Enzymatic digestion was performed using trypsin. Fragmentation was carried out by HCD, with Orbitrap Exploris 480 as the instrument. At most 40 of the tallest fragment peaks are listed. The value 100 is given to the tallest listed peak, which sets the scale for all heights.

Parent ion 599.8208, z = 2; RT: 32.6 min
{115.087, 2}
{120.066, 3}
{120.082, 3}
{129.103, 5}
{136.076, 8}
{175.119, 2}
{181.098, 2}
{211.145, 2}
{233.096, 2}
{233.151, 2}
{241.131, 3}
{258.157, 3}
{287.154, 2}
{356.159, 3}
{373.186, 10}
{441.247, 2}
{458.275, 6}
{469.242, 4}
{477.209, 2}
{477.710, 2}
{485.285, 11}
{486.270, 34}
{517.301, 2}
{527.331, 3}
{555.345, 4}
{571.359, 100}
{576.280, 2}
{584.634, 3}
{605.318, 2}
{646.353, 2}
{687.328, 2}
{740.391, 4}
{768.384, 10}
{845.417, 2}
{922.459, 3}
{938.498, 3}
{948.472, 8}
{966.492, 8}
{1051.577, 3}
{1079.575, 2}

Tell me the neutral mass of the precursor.
M = (m/z − 1.00728) × 2 = 1197.627 Da.

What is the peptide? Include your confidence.
FRPFGYPTIT, probability 99%

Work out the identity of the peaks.
768.384: b6; 136.076: imm(Y); 948.472: b8-H2O; 966.492: b8; 740.391: a6; 938.498: a8; 120.066: y1; 120.082: imm(F); 1051.577: y9; 605.318: b5; 1079.575: b9; 233.151: y2; 287.154: b2-NH3

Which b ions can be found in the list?
b5, b6, b8 and b9.

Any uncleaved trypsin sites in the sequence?
Zero.

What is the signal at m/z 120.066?
The peak at m/z 120.066 belongs to y1, i.e. the last residue (T), charge 1+.